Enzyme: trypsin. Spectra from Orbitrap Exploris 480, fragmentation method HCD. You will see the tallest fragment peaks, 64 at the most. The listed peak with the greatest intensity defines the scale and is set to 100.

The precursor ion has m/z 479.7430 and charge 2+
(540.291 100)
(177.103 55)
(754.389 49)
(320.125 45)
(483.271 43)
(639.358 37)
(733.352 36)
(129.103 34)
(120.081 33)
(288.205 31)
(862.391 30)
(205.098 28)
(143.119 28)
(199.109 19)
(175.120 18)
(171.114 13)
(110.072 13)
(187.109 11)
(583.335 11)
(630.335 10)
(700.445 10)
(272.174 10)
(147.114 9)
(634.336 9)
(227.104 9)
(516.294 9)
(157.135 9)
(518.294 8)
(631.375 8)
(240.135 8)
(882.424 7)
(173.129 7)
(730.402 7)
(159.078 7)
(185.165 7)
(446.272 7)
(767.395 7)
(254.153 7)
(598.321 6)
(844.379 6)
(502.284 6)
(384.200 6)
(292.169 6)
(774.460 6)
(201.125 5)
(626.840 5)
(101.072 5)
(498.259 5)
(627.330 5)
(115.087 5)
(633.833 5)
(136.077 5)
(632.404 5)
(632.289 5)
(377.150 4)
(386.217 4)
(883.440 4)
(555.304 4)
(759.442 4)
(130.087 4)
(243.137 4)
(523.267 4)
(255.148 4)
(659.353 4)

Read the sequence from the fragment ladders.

Precursor at m/z 479.7430 and 2+, hence neutral mass 957.471 Da.

y series, reading in from the C-terminus, initial value water plus a proton (19.018):
y1 175.120: +156.102 = R
y2 272.174: +97.054 = P
y3 386.217: +114.043 = N
y4 483.271: +97.054 = P
y5 540.291: +57.020 = G
y6 639.358: +99.067 = V
y7 754.389: +115.031 = D
Step from the last y ion to MH+: 204.09 = possibly F + G (order not shown)

The b ions, taken from the N-terminus, build up from a proton (1.007):
b2 205.098: +204.091 = possibly F + G (order not shown)
b3 320.125: +115.027 = D

Sequence with mass gaps: (204.091 Da)DVGPNPR.

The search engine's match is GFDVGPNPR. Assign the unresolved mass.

Gap 204.091 -> GF (204.090)
Whole peptide: calculated 957.467 Da, measured 957.471.

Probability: 99%
Marked peaks: y1 at 175.120 | y2 at 272.174 | y3 at 386.217 | y4 at 483.271 | y5 at 540.291 | y6 at 639.358 | y7 at 754.389 | b2 at 205.098 | b3 at 320.125 | y2-NH3 at 255.148 | y5-NH3 at 523.267 | y8-H2O at 883.440 | a2 at 177.103 | internal VGP at 254.153 | immonium F at 120.081
Likely co-fragmented peptide: AVASLLDHNAAQAR (3+), giving b2 at 171.114 | y5 at 516.294 | y6 at 630.335 | y7 at 767.395 | y8 at 882.424